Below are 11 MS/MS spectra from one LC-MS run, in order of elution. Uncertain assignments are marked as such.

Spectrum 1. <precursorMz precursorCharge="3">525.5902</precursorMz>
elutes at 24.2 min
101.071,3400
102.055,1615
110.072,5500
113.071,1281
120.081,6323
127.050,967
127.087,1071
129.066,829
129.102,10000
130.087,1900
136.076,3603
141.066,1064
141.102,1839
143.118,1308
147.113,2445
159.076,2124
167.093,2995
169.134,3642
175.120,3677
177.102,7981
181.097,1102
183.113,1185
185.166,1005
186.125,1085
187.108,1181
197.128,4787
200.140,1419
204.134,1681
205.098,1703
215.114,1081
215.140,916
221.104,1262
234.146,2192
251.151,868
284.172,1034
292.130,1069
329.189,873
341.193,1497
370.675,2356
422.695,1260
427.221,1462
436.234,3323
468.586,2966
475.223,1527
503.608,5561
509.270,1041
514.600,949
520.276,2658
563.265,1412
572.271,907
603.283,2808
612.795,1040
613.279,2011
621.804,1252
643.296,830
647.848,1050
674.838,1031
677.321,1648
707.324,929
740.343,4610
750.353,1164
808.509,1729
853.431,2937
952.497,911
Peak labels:
147.113  y1+ +K
341.193  y2+ +H[Carbamidomethyl]
707.324  y5+ +HND
422.695  y6++ +H
572.271  y9++ +ALD
621.804  y10++ +V
205.098  b2+ +GF
129.102  y1-H2O+
130.087  y1-NH3+
563.265  y9-H2O++
612.795  y10-H2O++
677.321  y11-NH3++
177.102  a2+
101.071  immonium Q
110.072  immonium H
120.081  immonium F
Likeliest peptide: GFQVALDHHNDH[Carbamidomethyl]K
Reliability: 0.45
Not ruled out: GFQVALDHH[Carbamidomethyl]NDHK [0.20]; GFQVALDHHND[Carbamidomethyl]HK [0.10]
Same sequence; the site is what is uncertain.

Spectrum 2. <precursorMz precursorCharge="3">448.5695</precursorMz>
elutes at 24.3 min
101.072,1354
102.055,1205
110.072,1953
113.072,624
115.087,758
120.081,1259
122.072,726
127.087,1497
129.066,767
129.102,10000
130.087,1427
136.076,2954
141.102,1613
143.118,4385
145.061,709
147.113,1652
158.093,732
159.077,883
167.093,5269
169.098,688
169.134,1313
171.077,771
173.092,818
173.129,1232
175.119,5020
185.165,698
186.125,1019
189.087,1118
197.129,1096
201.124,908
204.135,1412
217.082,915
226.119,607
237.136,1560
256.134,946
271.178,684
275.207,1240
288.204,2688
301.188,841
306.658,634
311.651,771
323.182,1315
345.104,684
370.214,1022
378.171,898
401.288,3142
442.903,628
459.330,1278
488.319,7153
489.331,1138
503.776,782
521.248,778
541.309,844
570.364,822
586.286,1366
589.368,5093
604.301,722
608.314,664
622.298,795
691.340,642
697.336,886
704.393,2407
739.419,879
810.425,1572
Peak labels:
175.119  y1+ +R
288.204  y2+ +I
401.288  y3+ +L
488.319  y4+ +S
589.368  y5+ +T
704.393  y6+ +D
323.182  b2+ +[Carbamidomethyl]-HK
378.171  b6++
158.093  y1-NH3+
271.178  y2-NH3+
521.248  b4-H2O+
622.298  b5-H2O+
311.651  b5-H2O++
167.093  a1+
102.055  immonium E
110.072  immonium H
Likeliest peptide: [Carbamidomethyl]-HKSETDTSLIR
Reliability: 0.35
Not ruled out: H[Carbamidomethyl]KSETDTSLIR [0.30]; HK[Carbamidomethyl]SETDTSLIR [0.10]
Same sequence; the site is what is uncertain.

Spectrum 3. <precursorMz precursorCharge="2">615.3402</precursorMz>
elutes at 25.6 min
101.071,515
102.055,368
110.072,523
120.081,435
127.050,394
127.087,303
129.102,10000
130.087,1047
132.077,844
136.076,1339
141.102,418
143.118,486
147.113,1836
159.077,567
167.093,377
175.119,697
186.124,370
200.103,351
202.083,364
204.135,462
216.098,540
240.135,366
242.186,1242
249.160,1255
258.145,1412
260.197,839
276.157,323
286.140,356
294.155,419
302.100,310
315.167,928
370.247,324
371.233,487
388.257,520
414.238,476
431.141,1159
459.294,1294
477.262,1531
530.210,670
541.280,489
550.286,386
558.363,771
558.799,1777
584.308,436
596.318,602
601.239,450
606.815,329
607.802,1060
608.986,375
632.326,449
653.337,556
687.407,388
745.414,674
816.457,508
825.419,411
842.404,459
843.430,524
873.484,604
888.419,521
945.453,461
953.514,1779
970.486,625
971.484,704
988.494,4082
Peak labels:
147.113  y1+ +K
260.197  y2+ +L
388.257  y3+ +Q
459.294  y4+ +A
558.363  y5+ +V
687.407  y6+ +E
816.457  y7+ +E
988.494  y8+ +D[Carbamidomethyl]
558.799  y9++ +K
242.186  b2+ +LK
414.238  b3+ +D[Carbamidomethyl]
970.486  b8+
129.102  y1-H2O+
130.087  y1-NH3+
370.247  y3-H2O+
371.233  y3-NH3+
550.286  y9-NH3++
431.141  internal-D[Carbamidomethyl]EE
530.210  internal-D[Carbamidomethyl]EEV
101.071  immonium Q
102.055  immonium E
971.484  b8+ 13C
Likeliest peptide: LKD[Carbamidomethyl]EEVAQLK
Reliability: 0.70

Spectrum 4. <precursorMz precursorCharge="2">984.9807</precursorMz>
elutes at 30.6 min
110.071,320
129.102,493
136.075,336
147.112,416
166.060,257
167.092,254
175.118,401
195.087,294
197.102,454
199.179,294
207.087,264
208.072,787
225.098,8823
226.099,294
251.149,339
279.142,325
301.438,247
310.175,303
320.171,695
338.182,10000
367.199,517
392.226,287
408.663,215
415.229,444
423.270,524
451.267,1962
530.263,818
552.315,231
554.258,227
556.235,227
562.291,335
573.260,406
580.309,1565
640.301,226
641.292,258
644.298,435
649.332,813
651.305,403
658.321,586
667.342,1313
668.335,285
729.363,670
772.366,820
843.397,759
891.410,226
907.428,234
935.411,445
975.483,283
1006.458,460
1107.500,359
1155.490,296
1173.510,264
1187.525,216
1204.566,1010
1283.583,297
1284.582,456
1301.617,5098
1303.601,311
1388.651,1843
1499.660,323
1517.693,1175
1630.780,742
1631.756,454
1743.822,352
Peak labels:
147.112  y1+ +K
310.175  y2+ +Y
367.199  y3+ +G
530.263  y4+ +Y
658.321  y5+ +Q
729.363  y6+ +A
843.397  y7+ +N
1006.458  y8+ +Y
1107.500  y9+ +T
554.258  y9++
1204.566  y10+ +P
1301.617  y11+ +P
651.305  y11++
1388.651  y12+ +S
1517.693  y13+ +E
1630.780  y14+ +I
225.098  b2+ +SH
338.182  b3+ +L
451.267  b4+ +I
580.309  b5+ +E
667.342  b6+ +S
129.102  y1-H2O+
641.292  y5-NH3+
1187.525  y10-NH3+
1284.582  y11-NH3+
207.087  b2-H2O+
320.171  b3-H2O+
562.291  b5-H2O+
649.332  b6-H2O+
197.102  a2+
423.270  a4+
552.315  a5+
975.483  prec-H2O++
251.149  internal-HL
110.071  immonium H
136.075  immonium Y
226.099  b2+ 13C
Likeliest peptide: SHLIESPPTYNAQYGYK via the M+1 peak
Reliability: 0.99
Elemental formula: C90H130N22O28 | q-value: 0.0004

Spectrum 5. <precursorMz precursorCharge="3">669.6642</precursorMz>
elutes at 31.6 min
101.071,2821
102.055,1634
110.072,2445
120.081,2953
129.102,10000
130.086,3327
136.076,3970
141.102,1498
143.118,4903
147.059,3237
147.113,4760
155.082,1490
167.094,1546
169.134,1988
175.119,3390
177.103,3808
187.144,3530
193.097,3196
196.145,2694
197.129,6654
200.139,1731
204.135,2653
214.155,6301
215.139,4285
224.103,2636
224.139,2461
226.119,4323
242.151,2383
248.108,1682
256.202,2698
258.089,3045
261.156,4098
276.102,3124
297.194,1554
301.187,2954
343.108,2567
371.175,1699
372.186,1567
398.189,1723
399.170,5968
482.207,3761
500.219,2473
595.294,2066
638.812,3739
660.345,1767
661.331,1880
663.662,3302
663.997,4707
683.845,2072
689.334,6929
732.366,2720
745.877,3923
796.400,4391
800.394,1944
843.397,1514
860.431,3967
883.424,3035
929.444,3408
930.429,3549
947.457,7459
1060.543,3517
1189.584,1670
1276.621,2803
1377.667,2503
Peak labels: -
Likeliest peptide: no reliable match

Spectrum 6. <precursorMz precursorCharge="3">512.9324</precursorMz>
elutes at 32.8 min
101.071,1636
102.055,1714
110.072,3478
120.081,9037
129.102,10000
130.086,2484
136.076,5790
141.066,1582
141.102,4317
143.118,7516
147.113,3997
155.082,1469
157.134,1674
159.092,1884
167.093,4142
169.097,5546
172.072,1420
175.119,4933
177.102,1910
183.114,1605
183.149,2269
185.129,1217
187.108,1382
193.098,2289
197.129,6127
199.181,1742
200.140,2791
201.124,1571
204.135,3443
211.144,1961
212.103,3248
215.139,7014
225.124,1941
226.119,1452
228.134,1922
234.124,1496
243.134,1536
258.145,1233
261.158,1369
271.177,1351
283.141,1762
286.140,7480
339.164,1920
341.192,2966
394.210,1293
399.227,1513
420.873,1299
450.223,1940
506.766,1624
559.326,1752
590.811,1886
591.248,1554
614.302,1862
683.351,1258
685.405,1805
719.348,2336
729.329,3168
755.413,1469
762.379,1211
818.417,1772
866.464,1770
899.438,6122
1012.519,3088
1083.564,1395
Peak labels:
147.113  y1+ +K
341.192  y2+ +H[Carbamidomethyl]
614.302  y4+ +C[Carbamidomethyl]L
729.329  y5+ +D
899.438  y7+ +GI
450.223  y7++
1012.519  y8+ +L
506.766  y8++
1083.564  y9+ +A
590.811  y10++ +P
394.210  y10+++
243.134  b2+ +EL
129.102  y1-H2O+
130.086  y1-NH3+
225.124  b2-H2O+
339.164  b3-H2O+
102.055  a1+
215.139  a2+
283.141  internal-NPA
286.140  internal-GID
110.072  immonium H
Likeliest peptide: ELNPALGIDC[Carbamidomethyl]LH[Carbamidomethyl]K
Reliability: 0.75

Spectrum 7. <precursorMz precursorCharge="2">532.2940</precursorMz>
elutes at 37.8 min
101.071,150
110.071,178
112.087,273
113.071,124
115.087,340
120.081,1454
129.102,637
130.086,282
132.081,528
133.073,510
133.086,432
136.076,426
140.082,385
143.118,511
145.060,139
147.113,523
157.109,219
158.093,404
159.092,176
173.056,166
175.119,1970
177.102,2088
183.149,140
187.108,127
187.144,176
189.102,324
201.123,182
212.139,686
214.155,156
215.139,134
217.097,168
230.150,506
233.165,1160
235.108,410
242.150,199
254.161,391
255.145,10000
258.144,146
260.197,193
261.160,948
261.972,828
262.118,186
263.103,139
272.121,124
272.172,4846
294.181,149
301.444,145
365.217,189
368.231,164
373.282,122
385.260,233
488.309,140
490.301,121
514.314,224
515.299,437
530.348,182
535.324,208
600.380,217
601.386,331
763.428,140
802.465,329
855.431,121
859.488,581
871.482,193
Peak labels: -
Likeliest peptide: none found

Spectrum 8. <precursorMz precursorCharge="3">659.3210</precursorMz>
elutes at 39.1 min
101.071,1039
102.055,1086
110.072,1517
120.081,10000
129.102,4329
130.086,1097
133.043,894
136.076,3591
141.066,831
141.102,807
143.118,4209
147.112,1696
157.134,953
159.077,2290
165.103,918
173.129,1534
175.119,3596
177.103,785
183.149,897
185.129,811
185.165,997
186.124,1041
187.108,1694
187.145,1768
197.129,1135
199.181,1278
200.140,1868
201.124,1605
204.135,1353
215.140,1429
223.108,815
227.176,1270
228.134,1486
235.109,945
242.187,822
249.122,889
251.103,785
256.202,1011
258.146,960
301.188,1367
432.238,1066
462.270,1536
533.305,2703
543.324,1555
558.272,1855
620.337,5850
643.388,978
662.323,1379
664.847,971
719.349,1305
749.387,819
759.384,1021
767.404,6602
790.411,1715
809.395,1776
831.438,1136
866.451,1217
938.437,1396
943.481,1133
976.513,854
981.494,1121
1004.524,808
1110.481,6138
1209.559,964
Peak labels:
175.119  y1+ +R
462.270  y4+ +SSL
533.305  y5+ +A
620.337  y6+ +S
767.404  y7+ +F
432.238  b3+ +RFQ
662.323  b5+ +ET
809.395  b6+ +F
938.437  b7+ +E
1110.481  b8+ +D[Carbamidomethyl]
1209.559  b9+ +V
258.146  y5-H2O++
749.387  y7-H2O+
101.071  immonium Q
102.055  immonium E
120.081  immonium F
Likeliest peptide: RFQETFED[Carbamidomethyl]VFSASSLR
Reliability: 0.65
Not ruled out: RFQETFE[Carbamidomethyl]DVFSASSLR [0.10]
Same sequence; the site is what is uncertain.

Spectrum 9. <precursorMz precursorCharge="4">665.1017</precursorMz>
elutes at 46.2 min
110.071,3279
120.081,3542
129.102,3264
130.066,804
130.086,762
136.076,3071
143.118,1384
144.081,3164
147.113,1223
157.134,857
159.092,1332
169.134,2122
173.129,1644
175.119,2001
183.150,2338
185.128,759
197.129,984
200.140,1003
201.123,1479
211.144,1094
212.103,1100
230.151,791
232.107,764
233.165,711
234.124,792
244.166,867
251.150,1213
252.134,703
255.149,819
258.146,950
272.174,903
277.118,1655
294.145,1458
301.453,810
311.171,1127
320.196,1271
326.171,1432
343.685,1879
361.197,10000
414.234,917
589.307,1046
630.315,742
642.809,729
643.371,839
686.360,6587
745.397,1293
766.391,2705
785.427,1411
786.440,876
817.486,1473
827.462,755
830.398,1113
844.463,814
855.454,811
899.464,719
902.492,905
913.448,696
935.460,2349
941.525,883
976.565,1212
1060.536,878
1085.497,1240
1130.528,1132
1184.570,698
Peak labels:
175.119  y1+ +R
361.197  y2+ +W
589.307  y4+ +LD
686.360  y5+ +P
343.685  y5++
785.427  y6+ +V
1130.528  y9+ +DDD
830.398  y14++
935.460  y16++ +PL
1060.536  y18++ +LH
212.103  b2+ +NP
311.171  b3+ +V
294.145  b3-NH3+
326.171  internal-PLD
110.071  immonium H
159.092  immonium W
Likeliest peptide: NPVLLLHPLGGWTKDDDVPLDWR via the M+1 peak
Reliability: 0.99
Elemental formula: C123H186N32O34 | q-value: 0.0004

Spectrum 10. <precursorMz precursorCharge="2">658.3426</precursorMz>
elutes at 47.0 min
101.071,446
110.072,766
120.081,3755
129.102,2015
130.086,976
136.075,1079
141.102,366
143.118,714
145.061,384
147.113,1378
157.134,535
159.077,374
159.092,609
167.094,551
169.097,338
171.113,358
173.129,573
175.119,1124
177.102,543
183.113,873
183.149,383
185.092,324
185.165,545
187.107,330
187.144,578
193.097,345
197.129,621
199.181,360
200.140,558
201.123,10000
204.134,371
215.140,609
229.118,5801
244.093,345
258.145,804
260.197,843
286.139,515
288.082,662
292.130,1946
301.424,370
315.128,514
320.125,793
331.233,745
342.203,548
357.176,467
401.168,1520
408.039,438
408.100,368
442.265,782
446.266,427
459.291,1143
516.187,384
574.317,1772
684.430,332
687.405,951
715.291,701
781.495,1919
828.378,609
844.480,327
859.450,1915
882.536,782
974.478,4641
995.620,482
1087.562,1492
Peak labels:
147.113  y1+ +K
260.197  y2+ +L
331.233  y3+ +A
459.291  y4+ +Q
574.317  y5+ +D
687.405  y6+ +L
859.450  y7+ +D[Carbamidomethyl]
974.478  y8+ +D
1087.562  y9+ +L
229.118  b2+ +DL
342.203  b3+ +L
129.102  y1-H2O+
130.086  y1-NH3+
442.265  y4-NH3+
201.123  a2+
244.093  internal-DQ
258.145  internal-D[Carbamidomethyl]L-CO
286.139  internal-D[Carbamidomethyl]L
288.082  internal-DD[Carbamidomethyl]
315.128  internal-DQA
357.176  internal-LDQ
401.168  internal-LDD[Carbamidomethyl]
101.071  immonium Q
Likeliest peptide: DLLDD[Carbamidomethyl]LDQALK
Reliability: 0.75

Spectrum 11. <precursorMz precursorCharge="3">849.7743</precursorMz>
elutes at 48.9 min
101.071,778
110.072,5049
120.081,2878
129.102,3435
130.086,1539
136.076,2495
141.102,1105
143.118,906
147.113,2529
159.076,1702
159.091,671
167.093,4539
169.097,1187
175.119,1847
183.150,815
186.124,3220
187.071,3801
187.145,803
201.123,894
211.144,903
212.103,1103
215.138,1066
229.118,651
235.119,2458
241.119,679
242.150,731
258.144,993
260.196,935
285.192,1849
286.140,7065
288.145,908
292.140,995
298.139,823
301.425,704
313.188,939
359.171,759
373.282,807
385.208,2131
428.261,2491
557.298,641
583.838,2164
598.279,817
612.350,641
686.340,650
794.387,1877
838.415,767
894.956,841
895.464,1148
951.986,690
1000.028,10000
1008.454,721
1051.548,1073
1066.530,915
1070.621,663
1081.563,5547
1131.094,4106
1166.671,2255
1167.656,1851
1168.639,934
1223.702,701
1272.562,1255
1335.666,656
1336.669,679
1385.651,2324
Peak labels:
175.119  y1+ +R
428.261  y4+ +PGV
557.298  y5+ +E
686.340  y6+ +E
838.415  y14++
894.956  y15++ +L
1000.028  y17++ +PI
1081.563  y18++ +Y
1131.094  y19++ +V
187.071  b2+ +DA
286.140  b3+ +V
385.208  b4+ +V
159.076  a2+
258.144  a3+
183.150  internal-PI-CO
201.123  internal-VE-CO
211.144  internal-PI
229.118  internal-VE
120.081  immonium F
136.076  immonium Y
895.464  y15++ 13C
Likeliest peptide: DAVVYPILVEFTREVEEEPGVR via the M+1 peak
Reliability: 0.90
Elemental formula: C115H180N28O37 | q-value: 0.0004

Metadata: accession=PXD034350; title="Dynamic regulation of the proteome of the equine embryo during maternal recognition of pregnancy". The sample comes from Equus caballus. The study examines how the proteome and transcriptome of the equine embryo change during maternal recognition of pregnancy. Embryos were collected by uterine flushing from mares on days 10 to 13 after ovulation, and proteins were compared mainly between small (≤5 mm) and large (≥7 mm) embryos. Experimental condition: material: embryo (conceptus). Digestion of the proteins employed trypsin. Precursors were fragmented using HCD; instrument: Q Exactive HF.